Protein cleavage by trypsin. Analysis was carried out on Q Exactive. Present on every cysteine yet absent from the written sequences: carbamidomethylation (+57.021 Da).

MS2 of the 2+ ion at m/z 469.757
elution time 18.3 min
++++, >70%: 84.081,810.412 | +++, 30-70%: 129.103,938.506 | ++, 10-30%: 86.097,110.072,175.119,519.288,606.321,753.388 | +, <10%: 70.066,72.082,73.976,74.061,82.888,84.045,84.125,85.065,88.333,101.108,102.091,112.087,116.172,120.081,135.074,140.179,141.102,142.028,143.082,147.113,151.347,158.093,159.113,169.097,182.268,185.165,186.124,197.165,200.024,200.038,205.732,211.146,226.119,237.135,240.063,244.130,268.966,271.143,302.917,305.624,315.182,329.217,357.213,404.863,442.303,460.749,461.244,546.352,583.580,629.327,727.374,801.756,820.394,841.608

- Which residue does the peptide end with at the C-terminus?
  It is arginine (R).

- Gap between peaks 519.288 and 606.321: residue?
  Taking the difference yields 87.033, in agreement with serine (S), residue mass 87.032.

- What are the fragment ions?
  175.119 y1; 519.288 y5; 606.321 y6; 753.388 y7; 810.412 y8; 186.124 b2; 158.093 y1-NH3; 169.097 b2-NH3; 315.182 b3-H2O; 101.108 a1; 460.749 precursor-H2O++; 461.244 precursor-NH3++; 938.506 precursor; 72.082 V immonium; 74.061 T immonium; 84.081 K-NH3 immonium; 112.087 R-NH3 immonium; 120.081 F immonium

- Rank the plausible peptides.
  KGFSGTSVR (0.99)